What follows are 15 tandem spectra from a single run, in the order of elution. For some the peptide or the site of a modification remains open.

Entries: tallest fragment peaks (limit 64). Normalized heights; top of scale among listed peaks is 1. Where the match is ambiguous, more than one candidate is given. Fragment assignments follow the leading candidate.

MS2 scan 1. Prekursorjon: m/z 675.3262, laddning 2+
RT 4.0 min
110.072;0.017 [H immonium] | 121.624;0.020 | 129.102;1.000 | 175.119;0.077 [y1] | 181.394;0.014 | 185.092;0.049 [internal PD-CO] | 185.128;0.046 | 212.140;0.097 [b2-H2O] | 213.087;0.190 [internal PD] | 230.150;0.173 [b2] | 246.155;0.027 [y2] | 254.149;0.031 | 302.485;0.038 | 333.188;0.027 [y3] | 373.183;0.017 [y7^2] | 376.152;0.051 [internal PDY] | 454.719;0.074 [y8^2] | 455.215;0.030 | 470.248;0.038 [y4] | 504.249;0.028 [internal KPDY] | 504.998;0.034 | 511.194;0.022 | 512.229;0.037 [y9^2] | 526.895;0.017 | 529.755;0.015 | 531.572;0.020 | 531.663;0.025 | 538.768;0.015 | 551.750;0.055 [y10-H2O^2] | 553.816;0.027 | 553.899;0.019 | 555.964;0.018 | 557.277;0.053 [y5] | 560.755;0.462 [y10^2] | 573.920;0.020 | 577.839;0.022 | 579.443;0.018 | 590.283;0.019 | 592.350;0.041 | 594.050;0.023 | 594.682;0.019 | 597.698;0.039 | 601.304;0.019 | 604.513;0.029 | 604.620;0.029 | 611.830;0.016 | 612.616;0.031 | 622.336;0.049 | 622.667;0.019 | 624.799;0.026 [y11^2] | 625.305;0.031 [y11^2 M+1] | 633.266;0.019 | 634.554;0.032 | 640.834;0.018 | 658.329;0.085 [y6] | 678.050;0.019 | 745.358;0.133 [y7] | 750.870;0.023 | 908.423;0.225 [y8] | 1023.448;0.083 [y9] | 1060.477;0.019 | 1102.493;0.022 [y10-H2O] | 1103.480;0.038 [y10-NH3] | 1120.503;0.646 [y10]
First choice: TKPDYSTSHSAR
Estimated probability: 99%

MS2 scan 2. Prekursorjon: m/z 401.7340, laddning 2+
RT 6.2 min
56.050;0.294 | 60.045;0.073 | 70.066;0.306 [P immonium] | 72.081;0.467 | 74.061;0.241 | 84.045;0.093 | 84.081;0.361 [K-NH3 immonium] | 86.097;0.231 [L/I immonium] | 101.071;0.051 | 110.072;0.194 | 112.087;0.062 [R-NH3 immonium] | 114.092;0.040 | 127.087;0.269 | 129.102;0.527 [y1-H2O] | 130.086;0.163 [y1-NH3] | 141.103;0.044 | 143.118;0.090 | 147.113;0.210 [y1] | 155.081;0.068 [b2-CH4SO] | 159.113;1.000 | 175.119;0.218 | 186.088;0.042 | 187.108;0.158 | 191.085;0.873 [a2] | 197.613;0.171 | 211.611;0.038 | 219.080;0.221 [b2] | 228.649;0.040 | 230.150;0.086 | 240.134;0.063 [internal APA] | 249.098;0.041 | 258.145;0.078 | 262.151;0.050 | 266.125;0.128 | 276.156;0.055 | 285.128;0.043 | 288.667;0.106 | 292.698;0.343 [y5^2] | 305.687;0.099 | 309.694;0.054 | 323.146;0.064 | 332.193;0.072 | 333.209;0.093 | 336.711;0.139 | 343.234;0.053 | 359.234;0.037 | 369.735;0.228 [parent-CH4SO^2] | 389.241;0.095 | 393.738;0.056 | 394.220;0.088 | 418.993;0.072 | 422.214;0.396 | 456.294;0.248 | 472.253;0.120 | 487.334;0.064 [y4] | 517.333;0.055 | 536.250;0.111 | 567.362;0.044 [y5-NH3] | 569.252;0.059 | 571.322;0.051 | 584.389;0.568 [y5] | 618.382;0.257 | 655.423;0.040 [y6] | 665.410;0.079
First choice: M(+15.99)APALRK
Estimated probability: 98%

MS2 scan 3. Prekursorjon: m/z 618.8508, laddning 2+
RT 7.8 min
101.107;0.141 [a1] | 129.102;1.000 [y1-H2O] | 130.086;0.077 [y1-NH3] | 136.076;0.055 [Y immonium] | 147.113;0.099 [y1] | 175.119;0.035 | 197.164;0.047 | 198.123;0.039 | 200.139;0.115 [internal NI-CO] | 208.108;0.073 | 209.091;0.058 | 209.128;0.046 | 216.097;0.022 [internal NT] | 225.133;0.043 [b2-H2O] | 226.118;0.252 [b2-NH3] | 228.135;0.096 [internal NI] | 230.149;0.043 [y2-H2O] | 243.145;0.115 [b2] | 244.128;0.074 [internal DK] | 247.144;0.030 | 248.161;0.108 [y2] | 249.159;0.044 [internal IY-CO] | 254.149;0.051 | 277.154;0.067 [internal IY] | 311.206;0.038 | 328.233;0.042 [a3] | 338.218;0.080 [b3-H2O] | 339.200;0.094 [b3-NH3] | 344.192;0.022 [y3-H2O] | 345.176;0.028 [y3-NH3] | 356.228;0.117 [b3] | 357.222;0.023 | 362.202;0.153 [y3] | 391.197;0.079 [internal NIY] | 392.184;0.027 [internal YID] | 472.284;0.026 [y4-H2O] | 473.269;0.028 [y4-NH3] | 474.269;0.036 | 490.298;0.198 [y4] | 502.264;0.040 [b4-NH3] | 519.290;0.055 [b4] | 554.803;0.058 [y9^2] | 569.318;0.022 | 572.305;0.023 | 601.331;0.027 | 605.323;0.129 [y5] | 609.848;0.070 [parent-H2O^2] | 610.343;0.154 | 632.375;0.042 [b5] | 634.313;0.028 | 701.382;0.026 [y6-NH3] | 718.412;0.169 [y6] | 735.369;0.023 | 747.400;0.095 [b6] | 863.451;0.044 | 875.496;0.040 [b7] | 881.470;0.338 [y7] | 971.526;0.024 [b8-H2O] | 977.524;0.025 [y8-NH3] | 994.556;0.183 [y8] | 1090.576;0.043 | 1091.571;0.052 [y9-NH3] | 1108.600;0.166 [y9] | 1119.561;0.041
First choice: KNIYIDKNTK
Estimated probability: 99%

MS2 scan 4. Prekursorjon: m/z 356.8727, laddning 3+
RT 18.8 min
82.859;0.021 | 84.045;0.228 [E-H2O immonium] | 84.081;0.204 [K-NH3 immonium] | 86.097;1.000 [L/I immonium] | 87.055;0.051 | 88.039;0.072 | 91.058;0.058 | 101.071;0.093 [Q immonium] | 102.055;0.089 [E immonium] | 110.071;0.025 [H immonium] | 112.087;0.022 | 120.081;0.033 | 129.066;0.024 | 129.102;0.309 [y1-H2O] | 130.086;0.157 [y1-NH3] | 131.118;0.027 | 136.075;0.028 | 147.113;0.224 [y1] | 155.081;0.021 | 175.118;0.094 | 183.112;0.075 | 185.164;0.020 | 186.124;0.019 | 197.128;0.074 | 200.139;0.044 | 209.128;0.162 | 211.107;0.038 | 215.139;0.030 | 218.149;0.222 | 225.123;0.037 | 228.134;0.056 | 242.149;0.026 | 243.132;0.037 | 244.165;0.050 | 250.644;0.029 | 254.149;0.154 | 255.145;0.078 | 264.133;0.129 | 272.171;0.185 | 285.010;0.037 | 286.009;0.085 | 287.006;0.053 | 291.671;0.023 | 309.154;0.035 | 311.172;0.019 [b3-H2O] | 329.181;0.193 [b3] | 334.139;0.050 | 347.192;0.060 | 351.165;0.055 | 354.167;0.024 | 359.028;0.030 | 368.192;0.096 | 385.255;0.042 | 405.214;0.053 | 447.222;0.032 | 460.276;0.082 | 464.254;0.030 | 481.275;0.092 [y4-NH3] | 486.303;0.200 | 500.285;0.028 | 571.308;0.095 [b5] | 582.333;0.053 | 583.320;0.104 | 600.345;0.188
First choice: TQVIEHITK
Estimated probability: 45%

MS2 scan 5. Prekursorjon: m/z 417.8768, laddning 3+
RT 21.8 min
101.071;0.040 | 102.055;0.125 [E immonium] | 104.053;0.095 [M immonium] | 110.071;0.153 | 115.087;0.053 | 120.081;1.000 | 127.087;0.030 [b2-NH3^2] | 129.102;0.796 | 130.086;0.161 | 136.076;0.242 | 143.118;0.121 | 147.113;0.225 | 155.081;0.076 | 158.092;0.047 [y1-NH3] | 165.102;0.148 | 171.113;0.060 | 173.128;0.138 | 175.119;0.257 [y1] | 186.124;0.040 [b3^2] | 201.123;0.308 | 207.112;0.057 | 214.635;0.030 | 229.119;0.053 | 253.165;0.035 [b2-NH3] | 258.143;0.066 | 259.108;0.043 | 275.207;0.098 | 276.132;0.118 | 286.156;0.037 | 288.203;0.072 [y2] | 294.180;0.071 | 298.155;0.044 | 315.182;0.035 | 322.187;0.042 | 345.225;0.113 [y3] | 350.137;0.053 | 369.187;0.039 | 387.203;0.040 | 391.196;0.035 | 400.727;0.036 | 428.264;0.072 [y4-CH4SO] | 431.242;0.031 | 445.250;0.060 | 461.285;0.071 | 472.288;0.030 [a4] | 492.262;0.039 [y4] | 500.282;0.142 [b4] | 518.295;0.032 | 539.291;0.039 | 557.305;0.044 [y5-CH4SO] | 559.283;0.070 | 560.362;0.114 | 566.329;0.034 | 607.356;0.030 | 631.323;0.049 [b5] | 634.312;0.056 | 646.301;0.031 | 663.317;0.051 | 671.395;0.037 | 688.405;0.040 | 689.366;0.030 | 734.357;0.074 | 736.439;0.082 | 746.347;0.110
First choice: LRTEMEM(+15.99)GLR
Estimated probability: 90%

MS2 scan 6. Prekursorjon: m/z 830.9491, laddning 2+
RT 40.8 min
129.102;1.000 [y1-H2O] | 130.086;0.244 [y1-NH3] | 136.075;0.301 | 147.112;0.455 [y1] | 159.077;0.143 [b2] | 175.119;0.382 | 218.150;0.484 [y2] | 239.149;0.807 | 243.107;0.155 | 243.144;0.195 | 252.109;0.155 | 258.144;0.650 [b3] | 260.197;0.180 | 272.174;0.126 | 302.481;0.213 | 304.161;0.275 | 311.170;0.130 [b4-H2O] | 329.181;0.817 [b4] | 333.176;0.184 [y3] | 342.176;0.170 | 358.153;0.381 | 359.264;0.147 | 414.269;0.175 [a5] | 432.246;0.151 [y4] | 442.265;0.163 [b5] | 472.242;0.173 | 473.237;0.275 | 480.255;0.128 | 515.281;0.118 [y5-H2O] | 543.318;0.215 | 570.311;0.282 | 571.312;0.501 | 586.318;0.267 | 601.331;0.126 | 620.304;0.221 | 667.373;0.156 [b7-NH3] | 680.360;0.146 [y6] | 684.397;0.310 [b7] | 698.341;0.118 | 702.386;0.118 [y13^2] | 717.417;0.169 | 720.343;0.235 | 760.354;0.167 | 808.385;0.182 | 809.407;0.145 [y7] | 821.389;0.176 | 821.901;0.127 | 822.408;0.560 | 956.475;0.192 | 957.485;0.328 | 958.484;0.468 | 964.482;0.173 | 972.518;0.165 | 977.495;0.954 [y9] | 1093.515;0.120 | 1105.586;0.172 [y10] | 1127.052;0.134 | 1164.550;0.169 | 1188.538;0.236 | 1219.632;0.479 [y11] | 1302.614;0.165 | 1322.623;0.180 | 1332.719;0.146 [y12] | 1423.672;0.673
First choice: TGVAINKPAEFTVDAK
Estimated probability: 99%

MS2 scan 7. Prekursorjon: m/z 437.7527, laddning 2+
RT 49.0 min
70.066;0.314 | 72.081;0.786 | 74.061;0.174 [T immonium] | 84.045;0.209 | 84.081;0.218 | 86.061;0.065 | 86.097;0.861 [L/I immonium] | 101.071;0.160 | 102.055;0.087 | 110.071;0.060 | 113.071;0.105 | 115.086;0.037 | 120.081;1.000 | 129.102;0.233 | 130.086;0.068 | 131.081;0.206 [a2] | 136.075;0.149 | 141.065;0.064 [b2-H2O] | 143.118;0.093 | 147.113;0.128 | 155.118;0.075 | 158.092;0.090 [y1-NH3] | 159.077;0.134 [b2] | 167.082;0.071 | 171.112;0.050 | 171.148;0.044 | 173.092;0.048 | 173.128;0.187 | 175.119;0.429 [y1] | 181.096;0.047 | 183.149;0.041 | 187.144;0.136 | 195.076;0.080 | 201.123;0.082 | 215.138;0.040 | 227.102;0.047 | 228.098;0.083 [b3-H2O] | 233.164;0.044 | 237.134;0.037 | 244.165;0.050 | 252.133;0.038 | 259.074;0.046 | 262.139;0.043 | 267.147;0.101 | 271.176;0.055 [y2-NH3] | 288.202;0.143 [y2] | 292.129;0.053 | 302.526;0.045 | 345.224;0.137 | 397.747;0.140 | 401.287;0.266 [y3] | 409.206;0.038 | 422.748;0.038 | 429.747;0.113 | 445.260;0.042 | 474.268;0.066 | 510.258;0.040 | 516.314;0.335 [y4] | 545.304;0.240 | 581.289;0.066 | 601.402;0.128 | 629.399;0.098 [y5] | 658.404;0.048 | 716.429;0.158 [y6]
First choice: GTSLDLLR
Estimated probability: 99%

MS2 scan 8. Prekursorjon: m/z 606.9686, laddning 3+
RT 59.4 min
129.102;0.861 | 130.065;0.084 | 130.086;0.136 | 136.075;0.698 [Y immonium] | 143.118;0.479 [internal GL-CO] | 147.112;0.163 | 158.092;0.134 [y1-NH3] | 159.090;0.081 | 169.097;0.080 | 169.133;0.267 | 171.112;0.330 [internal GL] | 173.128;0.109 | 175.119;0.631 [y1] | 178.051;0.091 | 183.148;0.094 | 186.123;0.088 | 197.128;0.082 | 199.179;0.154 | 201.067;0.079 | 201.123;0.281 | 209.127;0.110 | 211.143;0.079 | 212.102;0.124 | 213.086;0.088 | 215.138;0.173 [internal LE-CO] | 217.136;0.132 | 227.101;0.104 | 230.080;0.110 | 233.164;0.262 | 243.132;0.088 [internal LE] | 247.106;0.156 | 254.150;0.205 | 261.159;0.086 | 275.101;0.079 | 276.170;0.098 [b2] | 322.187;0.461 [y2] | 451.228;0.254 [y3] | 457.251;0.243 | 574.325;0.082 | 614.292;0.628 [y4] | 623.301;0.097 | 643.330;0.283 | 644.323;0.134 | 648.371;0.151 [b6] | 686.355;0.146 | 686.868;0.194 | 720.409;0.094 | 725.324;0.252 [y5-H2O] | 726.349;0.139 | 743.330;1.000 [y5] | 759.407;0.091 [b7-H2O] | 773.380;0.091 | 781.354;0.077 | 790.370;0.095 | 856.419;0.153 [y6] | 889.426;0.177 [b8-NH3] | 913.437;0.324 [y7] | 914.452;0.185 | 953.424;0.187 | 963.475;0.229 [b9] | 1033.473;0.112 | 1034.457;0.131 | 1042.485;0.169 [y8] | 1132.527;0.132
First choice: FKTTGLEEGIEYEFR
Estimated probability: 98%

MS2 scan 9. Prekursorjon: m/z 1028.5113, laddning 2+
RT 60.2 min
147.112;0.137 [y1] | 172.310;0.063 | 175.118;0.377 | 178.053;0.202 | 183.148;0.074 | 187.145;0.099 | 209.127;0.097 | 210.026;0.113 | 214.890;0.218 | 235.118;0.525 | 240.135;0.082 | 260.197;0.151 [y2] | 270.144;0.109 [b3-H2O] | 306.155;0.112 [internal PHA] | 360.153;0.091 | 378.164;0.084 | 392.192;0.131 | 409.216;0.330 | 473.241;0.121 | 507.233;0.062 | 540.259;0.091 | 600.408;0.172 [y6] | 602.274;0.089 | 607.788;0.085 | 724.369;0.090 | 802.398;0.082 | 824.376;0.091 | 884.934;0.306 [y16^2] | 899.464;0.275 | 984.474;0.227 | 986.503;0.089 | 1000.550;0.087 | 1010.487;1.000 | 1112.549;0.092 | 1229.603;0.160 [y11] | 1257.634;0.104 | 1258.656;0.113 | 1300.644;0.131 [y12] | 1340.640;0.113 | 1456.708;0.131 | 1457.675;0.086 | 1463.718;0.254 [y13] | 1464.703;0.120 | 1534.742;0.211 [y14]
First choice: STVPHAYATANC(+125.05)DLGAVLK
Estimated probability: 90%

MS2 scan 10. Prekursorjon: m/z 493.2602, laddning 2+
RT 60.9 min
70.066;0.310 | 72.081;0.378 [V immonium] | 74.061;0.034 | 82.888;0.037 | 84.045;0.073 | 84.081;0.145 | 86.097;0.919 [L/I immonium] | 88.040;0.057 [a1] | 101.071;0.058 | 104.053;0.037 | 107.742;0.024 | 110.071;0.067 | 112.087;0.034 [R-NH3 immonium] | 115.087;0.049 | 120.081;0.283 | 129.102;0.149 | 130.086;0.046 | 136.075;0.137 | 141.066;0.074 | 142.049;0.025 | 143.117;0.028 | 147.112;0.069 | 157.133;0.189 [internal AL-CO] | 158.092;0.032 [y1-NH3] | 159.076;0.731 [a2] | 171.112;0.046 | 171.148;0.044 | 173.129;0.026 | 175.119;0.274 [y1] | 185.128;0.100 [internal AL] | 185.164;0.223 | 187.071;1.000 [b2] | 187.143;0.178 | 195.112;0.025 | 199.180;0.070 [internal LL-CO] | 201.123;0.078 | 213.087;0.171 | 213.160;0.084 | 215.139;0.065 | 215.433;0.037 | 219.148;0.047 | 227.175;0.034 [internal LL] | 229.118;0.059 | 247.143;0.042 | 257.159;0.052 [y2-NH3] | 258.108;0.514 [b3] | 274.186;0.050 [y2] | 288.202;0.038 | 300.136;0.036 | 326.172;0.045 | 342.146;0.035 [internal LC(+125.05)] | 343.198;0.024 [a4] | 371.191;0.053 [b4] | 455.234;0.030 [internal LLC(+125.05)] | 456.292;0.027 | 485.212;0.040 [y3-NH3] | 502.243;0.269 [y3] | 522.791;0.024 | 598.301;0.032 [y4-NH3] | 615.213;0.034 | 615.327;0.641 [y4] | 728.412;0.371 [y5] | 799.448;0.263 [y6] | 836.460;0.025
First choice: DAALLC(+125.05)VR
Estimated probability: 99%

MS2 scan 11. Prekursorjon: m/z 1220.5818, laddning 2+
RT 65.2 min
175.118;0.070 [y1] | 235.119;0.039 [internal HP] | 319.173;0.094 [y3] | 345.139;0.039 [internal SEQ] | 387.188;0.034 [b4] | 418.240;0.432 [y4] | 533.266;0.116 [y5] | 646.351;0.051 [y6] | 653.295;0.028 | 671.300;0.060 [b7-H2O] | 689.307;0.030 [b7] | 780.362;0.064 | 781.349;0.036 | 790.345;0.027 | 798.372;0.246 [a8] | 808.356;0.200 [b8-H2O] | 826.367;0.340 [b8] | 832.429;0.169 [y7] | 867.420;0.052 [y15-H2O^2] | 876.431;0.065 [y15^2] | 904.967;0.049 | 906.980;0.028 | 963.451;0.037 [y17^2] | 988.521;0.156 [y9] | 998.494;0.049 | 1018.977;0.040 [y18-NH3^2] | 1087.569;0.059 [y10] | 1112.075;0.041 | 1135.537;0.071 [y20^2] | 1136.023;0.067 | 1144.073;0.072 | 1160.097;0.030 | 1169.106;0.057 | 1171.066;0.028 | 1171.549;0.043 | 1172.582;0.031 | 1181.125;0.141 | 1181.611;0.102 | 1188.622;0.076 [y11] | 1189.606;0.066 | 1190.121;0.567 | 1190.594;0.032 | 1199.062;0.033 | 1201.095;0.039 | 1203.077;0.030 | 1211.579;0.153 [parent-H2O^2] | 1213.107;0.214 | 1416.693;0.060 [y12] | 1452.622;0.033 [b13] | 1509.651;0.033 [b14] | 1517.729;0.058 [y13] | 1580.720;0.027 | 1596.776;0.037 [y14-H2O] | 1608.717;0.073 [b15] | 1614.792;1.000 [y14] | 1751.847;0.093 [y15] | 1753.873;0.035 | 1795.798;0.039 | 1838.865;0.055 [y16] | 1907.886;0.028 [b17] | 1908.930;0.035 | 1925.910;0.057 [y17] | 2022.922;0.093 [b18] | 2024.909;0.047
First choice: VASEQSSHPTC(+125.05)TVGVWIDVGSR
Estimated probability: 99%

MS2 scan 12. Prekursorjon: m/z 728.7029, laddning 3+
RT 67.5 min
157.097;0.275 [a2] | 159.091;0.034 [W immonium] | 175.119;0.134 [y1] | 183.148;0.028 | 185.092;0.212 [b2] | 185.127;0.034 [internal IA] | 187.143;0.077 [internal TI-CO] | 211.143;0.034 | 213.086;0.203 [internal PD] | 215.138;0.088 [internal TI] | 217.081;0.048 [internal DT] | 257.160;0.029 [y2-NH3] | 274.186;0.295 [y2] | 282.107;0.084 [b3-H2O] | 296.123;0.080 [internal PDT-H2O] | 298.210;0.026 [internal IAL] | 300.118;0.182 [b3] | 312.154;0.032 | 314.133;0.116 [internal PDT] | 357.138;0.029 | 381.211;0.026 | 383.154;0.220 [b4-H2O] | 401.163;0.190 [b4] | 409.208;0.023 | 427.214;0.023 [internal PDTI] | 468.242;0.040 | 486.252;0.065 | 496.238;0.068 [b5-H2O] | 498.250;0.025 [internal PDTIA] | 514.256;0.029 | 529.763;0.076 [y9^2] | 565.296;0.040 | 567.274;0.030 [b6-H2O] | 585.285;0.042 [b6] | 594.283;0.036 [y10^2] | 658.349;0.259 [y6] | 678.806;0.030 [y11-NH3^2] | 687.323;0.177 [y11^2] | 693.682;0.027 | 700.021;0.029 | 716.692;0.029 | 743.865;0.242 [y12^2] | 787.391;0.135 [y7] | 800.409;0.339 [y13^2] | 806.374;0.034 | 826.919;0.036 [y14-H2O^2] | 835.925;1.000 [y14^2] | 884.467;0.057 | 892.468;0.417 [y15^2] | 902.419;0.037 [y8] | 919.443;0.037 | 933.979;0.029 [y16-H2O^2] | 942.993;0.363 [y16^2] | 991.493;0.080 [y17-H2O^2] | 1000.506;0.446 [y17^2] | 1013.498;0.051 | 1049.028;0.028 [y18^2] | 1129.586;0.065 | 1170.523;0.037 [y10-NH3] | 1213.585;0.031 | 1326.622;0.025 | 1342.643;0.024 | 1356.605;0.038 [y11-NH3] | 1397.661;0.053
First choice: SPDTIALIWERDEPGTEVR
Estimated probability: 99%

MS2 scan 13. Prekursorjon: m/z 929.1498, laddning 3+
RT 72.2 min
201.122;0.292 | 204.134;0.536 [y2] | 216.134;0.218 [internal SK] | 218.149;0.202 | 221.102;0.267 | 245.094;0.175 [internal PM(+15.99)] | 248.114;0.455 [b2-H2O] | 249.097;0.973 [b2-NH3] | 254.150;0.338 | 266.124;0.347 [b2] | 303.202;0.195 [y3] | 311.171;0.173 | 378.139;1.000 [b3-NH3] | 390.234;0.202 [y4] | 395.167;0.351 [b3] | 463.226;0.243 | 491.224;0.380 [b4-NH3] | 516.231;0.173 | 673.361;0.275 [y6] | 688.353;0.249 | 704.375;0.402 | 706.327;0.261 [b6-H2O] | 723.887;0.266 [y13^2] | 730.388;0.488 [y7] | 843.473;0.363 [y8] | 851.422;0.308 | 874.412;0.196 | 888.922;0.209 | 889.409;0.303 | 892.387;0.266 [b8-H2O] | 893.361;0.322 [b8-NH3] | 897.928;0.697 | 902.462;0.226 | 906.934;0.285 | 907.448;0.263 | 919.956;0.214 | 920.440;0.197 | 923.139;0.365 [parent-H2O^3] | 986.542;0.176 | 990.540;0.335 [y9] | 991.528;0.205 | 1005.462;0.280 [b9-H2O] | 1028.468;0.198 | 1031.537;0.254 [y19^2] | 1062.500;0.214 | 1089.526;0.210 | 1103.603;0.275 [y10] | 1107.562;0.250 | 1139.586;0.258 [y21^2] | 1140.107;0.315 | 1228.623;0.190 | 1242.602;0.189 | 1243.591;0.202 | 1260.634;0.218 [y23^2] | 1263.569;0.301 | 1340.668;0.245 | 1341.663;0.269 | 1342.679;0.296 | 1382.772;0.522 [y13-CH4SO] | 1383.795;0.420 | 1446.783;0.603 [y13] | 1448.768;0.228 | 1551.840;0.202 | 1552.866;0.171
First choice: QHEITDGEITSKPM(+15.99)VLFLGPWSVGK
Estimated probability: 99%

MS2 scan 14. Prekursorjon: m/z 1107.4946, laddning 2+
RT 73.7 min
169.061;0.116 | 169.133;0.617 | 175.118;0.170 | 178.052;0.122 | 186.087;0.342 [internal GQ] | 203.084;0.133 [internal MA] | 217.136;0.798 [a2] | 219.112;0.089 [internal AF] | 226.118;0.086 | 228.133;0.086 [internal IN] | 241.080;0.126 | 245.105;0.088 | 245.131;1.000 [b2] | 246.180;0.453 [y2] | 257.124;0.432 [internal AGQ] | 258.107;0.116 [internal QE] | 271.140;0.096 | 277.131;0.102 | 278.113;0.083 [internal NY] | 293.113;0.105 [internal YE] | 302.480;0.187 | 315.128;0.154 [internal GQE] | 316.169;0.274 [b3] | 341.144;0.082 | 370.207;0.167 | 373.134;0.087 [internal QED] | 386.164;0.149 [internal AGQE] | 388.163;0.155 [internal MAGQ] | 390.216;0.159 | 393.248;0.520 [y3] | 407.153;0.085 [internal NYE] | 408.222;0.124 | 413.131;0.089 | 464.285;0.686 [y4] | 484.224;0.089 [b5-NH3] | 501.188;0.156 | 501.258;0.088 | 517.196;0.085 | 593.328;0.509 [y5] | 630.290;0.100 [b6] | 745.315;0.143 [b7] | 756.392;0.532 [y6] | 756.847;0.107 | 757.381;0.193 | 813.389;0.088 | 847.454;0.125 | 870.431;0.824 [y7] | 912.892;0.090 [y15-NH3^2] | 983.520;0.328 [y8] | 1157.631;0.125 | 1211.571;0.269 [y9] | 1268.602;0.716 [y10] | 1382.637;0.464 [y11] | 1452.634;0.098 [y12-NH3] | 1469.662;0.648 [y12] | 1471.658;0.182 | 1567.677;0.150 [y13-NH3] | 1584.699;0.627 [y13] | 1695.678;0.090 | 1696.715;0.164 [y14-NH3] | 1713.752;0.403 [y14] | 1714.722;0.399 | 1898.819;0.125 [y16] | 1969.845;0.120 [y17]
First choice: LMAGQEDSNGC(+125.05)INYEAFVK
Estimated probability: 99%

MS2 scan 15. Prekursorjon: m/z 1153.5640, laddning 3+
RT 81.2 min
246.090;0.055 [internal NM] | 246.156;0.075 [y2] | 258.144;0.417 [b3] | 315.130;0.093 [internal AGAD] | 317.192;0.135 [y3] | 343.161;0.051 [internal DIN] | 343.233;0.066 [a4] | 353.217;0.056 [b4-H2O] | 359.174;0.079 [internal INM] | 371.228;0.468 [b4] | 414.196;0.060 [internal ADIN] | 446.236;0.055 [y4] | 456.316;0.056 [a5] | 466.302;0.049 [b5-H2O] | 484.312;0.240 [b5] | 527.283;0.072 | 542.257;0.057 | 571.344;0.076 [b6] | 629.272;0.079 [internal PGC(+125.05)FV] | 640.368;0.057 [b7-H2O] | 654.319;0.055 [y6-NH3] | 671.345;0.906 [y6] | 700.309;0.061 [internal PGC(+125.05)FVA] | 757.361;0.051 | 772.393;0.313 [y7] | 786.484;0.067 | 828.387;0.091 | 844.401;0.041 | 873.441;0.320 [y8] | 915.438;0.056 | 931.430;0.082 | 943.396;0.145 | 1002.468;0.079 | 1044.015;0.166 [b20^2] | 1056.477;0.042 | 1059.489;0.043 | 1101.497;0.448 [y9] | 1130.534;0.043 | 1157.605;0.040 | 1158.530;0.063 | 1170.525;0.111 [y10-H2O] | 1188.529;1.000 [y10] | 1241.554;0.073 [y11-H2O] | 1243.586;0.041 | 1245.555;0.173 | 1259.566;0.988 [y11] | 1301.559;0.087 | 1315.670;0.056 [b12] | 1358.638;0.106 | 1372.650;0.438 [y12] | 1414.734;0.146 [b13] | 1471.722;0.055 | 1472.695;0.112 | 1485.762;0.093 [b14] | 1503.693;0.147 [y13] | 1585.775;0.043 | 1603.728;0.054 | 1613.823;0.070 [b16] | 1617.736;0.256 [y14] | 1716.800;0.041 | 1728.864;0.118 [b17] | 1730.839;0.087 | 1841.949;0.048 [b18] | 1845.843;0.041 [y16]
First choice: SAVLISSKPGC(+125.05)FVAGADINMLASC(+125.05)TTPQEAAR
Estimated probability: 99%

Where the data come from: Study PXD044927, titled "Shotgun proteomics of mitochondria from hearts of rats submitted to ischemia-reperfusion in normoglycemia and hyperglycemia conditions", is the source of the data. The biological material was derived from Rattus norvegicus. Conditions of this sample: material: cardiac mitochondria; treatment: ex vivo ischemia-reperfusion; medium: hyperglycemic Krebs-Henseleit buffer. The digestion used trypsin. Which instrument? Q Exactive HF.